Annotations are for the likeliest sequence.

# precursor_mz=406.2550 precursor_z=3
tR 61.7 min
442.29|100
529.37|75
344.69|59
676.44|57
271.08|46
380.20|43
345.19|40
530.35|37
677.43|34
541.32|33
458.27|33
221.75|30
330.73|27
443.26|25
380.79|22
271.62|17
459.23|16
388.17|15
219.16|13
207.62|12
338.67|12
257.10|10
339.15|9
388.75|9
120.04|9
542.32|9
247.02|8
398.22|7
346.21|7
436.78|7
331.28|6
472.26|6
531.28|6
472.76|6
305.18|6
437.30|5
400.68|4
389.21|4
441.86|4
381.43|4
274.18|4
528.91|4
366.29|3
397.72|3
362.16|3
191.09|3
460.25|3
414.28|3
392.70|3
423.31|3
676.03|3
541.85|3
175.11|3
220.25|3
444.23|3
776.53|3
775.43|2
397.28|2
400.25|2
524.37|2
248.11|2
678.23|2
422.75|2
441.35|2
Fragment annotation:
  175.11 y1+
  274.18 y2+
  345.19 y3+
  458.27 y4+
  529.37 y5+
  676.44 y6+
  338.67 y6++
  775.43 y7+
  388.17 y7++
  442.29 b1+
  221.75 b1++
  541.32 b2+
  271.08 b2++
  344.69 b3++
  380.20 b4++
  436.78 b5++
  472.26 b6++
  414.28 a1+
  120.04 imm F
  443.26 b1+ M+1
Sequences that fit:
1. [+304.2071]-HVFALAVR (confidence 99%)
Modified residues: a TMTpro tag on the N-terminus | Formula: C51[13C]7H94N14[15N]2O12 | Theoretical neutral mass: 1215.7413 Da | Bond coverage: 7 of 7 | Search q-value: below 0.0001 | Organism: Streptomyces formicae | Measured neutral mass: 1215.743 Da | Order not fixed by the main ion series: none

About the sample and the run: Species sampled: Streptomyces formicae. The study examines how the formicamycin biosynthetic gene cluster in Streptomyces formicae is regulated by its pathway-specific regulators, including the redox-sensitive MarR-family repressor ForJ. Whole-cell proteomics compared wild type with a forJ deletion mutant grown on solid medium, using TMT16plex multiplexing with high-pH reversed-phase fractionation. Recorded for this sample: material: whole-cell biomass; medium: SFM agar; time: 5 days growth. Proteins were proteolysed with trypsin. Which instrument and fragmentation? Orbitrap Eclipse and CID. The fragment scans are low resolution (about ±0.5 m/z).